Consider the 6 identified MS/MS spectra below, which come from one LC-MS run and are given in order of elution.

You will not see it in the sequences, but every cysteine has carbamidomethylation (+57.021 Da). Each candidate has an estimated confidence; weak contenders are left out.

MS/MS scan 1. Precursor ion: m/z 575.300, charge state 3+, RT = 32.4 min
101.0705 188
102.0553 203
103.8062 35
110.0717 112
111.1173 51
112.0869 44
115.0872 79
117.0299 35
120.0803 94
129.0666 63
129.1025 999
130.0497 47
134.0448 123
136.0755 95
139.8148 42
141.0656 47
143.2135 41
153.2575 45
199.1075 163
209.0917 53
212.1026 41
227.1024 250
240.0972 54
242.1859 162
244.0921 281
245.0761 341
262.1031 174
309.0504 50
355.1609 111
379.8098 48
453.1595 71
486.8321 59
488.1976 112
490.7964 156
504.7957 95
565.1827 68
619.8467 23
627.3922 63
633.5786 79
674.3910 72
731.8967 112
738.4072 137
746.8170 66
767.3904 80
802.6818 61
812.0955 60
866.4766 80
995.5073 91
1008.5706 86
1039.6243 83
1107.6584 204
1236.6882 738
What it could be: {"LKAGEKPNGLVEPEQD": "very likely"}
Monoisotopic mass: 1722.8788 Da; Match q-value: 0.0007; Source protein: Secretogranin-2 (Scg2, Q03517); Order not fixed by the main ion series: L1-K2, A3-L10, P13-E14
Identified fragments:
* 134.04 = y1
* 262.10 = y2
* 488.20 = y4
* 242.19 = b2
* 504.80 = b10(2+)
* 1107.66 = b11
* 1236.69 = b12
* 731.90 = b14(2+)
* 244.09 = y2-18
* 245.08 = y2-17
* 355.16 = int(PEQ)
* 101.07 = immonium Q
* 102.06 = immonium E

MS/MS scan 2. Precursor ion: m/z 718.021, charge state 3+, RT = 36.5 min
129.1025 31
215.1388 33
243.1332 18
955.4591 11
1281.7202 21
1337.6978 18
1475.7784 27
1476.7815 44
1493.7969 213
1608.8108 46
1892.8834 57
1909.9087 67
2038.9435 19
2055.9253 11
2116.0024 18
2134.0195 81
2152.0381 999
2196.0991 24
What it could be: {"LEGEDDPDRSMKLSFRTR": "very likely"}
Monoisotopic mass: 2151.0379 Da; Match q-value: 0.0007; Source protein: Chromogranin-A (Chga, P26339); Order not fixed by the main ion series: G3-D5, P7-D8, R9-R18
Identified fragments:
* 1281.72 = y10
* 1493.80 = y12
* 1608.81 = y13
* 1909.91 = y16
* 955.46 = y16(2+)
* 2038.94 = y17
* 243.13 = b2
* 1475.78 = y12-18
* 1476.78 = y12-17
* 1892.88 = y16-17
* 215.14 = a2
* 2152.04 = precursor

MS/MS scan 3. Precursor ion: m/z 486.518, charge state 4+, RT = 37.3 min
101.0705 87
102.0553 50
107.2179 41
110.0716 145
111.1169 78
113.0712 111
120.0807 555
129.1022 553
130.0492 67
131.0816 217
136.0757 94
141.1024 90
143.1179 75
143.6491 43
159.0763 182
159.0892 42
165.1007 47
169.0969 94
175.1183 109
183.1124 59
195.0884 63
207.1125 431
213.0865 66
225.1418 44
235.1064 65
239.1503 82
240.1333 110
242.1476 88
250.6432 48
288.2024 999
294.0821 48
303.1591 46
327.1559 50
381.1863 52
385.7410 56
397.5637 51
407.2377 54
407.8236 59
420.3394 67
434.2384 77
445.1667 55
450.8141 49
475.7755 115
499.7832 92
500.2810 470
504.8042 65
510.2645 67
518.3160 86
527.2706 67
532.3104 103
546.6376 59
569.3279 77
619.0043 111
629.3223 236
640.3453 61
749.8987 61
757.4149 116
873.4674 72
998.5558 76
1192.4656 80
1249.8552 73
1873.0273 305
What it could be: {"ASFQRNQLLQKEPDLR": "near certain"}
Monoisotopic mass: 1942.0385 Da; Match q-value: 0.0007; Order not fixed by the main ion series: A1-S2, Q4-L8, L9-Q10, P13-D14
Identified fragments:
* 175.12 = y1
* 288.20 = y2
* 500.28 = y4
* 250.64 = y4(2+)
* 629.32 = y5
* 757.41 = y6
* 998.56 = y8
* 499.78 = y8(2+)
* 546.64 = y13(3+)
* 159.08 = b2
* 434.24 = y7-18(2+)
* 131.08 = a2
* 207.11 = int(SF-28)
* 213.09 = int(PD)
* 235.11 = int(SF)
* 242.15 = int(QL)
* 101.07 = immonium Q
* 102.06 = immonium E
* 120.08 = immonium F

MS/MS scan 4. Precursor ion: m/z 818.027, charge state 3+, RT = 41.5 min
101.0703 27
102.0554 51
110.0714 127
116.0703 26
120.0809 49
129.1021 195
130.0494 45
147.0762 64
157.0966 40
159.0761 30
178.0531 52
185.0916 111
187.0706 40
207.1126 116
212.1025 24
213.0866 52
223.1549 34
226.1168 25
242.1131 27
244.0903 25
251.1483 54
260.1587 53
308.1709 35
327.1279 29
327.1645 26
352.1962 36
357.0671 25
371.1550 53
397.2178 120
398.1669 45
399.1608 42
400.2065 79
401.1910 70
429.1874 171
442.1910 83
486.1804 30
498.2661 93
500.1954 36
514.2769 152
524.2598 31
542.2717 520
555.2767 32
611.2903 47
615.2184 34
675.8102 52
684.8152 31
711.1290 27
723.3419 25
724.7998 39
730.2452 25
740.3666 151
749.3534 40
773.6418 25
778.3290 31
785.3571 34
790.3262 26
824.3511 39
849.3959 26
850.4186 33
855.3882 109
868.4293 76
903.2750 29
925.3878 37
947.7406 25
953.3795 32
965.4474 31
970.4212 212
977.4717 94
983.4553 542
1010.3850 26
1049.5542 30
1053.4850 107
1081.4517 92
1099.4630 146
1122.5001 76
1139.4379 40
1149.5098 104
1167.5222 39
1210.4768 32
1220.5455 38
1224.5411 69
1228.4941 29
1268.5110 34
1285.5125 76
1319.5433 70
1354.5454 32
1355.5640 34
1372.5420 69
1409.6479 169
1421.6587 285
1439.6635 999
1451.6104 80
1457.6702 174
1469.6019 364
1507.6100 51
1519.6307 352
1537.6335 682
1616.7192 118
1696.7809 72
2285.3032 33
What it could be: {"SFGHLPTQDPSGEEDDNQTHLQ": "near certain"}
Monoisotopic mass: 2451.0575 Da; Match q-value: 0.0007; Source protein: Urocortin-3 (Ucn3, Q924A4); Order not fixed by the main ion series: S1-H4, P6-T7, D16-Q18
Identified fragments:
* 147.08 = y1
* 260.16 = y2
* 397.22 = y3
* 498.27 = y4
* 855.39 = y7
* 970.42 = y8
* 1099.46 = y9
* 1228.49 = y10
* 1285.51 = y11
* 1372.54 = y12
* 1469.60 = y13
* 429.19 = b4
* 542.27 = b5
* 740.37 = b7
* 868.43 = b8
* 983.46 = b9
* 1167.52 = b11
* 1224.54 = b12
* 130.05 = y1-17
* 723.34 = y6-17
* 953.38 = y8-17
* 1081.45 = y9-18
* 1210.48 = y10-18
* 1268.51 = y11-17
* 1354.55 = y12-18
* 1451.61 = y13-18
* 524.26 = b5-18
* 850.42 = b8-18
* 965.45 = b9-18
* 1149.51 = b11-18
* 790.33 = b15-18(2+)
* 207.11 = a2
* 401.19 = a4
* 514.28 = a5
* 157.10 = int(PS-28)
* 159.08 = int(GE-28)
* 185.09 = int(PS)
* 187.07 = int(GE)
* 213.09 = int(DP)
* 223.15 = int(HL-28)
* 242.11 = int(PSG)
* 244.09 = int(QD)
* 251.15 = int(HL)
* 308.17 = int(GHL)
* 327.16 = int(PTQ)
* 352.20 = int(THL)
* 371.16 = int(PSGE)
* 442.19 = int(PTQD)
* 500.20 = int(PSGEE)
* 615.22 = int(PSGEED)
* 101.07 = immonium Q
* 102.06 = immonium E
* 110.07 = immonium H
* 120.08 = immonium F

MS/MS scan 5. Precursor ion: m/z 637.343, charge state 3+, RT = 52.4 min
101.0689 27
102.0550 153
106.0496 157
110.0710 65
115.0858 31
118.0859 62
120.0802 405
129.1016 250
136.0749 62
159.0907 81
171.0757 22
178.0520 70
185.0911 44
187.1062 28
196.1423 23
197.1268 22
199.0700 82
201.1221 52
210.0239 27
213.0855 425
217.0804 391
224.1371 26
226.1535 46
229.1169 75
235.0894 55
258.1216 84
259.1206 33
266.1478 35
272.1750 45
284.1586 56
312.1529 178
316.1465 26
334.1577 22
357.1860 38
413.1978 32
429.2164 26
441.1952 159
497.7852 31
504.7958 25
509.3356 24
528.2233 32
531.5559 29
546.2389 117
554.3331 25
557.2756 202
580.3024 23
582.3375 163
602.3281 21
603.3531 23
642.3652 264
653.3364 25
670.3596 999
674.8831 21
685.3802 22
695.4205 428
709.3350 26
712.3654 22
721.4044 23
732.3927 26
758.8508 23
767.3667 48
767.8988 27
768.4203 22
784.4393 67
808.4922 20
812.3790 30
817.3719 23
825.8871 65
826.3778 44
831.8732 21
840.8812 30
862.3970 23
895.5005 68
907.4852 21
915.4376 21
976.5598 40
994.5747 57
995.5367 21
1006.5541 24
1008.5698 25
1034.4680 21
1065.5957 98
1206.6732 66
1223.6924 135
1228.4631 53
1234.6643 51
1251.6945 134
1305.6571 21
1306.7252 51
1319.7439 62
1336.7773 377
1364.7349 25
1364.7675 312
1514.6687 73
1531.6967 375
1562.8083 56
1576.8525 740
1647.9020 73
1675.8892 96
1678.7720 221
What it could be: {"SRANQIPKVAWIPDVES": "near certain"}
Monoisotopic mass: 1909.0058 Da; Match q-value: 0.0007; Source protein: Secretogranin-2 (Scg2, Q03517); Order not fixed by the main ion series: S1-N4, P7-K8, P13-D14
Identified fragments:
* 106.05 = y1
* 235.09 = y2
* 334.16 = y3
* 546.24 = y5
* 429.22 = b4
* 557.28 = b5
* 670.36 = b6
* 895.50 = b8
* 994.57 = b9
* 497.79 = b9(2+)
* 1065.60 = b10
* 1251.69 = b11
* 1364.77 = b12
* 1576.85 = b14
* 1675.89 = b15
* 217.08 = y2-18
* 316.15 = y3-18
* 528.22 = y5-18
* 732.39 = y13-18(2+)
* 653.34 = b6-17
* 976.56 = b9-18
* 1234.66 = b11-17
* 642.37 = a6
* 1223.69 = a11
* 1336.78 = a12
* 312.15 = int(PDV)
* 441.20 = int(PDVE)
* 582.34 = int(PKVAW)
* 695.42 = int(PKVAWI)
* 101.07 = immonium Q
* 102.06 = immonium E
* 159.09 = immonium W

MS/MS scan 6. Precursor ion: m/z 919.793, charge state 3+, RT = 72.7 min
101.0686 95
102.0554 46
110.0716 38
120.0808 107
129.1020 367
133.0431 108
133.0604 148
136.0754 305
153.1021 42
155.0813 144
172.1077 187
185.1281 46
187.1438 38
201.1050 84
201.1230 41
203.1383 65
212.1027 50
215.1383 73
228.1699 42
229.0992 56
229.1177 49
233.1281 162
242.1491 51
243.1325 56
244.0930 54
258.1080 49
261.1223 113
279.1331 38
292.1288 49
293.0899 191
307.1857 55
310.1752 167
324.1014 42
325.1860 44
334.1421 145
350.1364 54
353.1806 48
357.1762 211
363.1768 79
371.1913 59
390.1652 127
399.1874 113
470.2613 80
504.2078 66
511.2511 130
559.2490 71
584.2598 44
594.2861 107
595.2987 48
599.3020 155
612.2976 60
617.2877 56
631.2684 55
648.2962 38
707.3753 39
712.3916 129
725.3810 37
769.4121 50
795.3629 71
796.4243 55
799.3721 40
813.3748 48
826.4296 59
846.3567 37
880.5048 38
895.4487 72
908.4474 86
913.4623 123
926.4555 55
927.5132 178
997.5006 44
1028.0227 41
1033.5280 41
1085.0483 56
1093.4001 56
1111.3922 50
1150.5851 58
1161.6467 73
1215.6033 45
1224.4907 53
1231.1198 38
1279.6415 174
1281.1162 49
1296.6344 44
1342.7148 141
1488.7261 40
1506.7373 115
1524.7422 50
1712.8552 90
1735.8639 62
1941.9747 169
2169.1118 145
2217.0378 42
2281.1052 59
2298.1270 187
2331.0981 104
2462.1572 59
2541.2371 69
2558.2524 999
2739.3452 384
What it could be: {"QAPYENLNDQELGEYLARMLVKY": "very likely"}
Monoisotopic mass: 2756.3480 Da; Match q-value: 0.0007; Source protein: Secretogranin-2 (Scg2, Q03517); Order not fixed by the main ion series: Q1-A2, N8-L12, G13-L16, A17-V21, K22-Y23
Identified fragments:
* 310.18 = y2
* 880.50 = y7
* 1342.71 = y11
* 1941.97 = y16
* 1028.02 = y17(2+)
* 2169.11 = y18
* 1085.05 = y18(2+)
* 2298.13 = y19
* 1231.12 = y20(2+)
* 2558.25 = y21
* 1279.64 = y21(2+)
* 2281.11 = y19-17
* 2541.24 = y21-17
* 799.37 = b7-17
* 2331.10 = b20-18
* 1215.60 = b21-18(2+)
* 172.11 = a2
* 350.14 = int(GEY)
* 353.18 = int(QEL-18)
* 357.18 = int(ENL)
* 371.19 = int(QEL)
* 390.17 = int(PYE)
* 504.21 = int(PYEN)
* 617.29 = int(PYENL)
* 102.06 = immonium E
* 136.08 = immonium Y

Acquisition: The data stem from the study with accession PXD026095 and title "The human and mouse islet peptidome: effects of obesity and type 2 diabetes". The study covers Homo sapiens and Mus musculus. The study characterises the peptidome of human and mouse pancreatic islets and how obesity and type 2 diabetes affect it, including how much GLP-1 islets make. Islets from high fat diet and chow-fed mice and from nondiabetic and type 2 diabetic donors were compared, together with sorted mouse alpha, beta and delta cells, mouse islet incubation supernatants and plasma from diabetic and control subjects. No protease was added before measurement. Data were collected on Q Exactive.